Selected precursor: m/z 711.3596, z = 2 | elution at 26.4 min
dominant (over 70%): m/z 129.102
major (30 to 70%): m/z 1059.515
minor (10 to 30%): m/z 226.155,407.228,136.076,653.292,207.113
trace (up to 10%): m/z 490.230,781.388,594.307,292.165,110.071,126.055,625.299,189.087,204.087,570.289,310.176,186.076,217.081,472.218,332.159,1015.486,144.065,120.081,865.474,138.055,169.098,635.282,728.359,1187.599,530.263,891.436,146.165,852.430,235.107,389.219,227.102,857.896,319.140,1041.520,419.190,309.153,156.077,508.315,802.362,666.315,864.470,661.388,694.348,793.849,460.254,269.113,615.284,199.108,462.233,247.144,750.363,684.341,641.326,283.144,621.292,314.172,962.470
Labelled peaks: 310.176 [y2+], 407.228 [y3+], 570.289 [y4+], 641.326 [y5+], 728.359 [y6+], 891.436 [y7+], 962.470 [y8+], 1059.515 [y9+], 530.263 [y9++], 1187.599 [y10+], 594.307 [y10++], 235.107 [b2+], 460.254 [b4+], 694.348 [b6+], 781.388 [b7+], 852.430 [b8+], 1015.486 [b9+], 292.165 [y2-H2O+], 389.219 [y3-H2O+], 1041.520 [y9-H2O+], 207.113 [a2+], 332.159 [internal-PAY], 419.190 [internal-PAYS], 490.230 [internal-PAYSA], 653.292 [internal-PAYSAY], 136.076 [imm(Y)]
Ranking: {"AYKPAYSAYPKY": "confident, 99%"}
PTMs: none
Elemental formula: C70H96N14O18
Error: +1.4 ppm
Cleavages seen: 9 of 11
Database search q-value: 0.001
Protein match: Cuticle protein 7-like (LOC103507855, A0A1S3CYX2)
Species: Diaphorina citri
Stretches of unproven order: A1-Y2, K11-Y12

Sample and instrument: Sample origin: Diaphorina citri. Sample preparation did not include digestion with a protease. Instrument of acquisition: Orbitrap Fusion Lumos.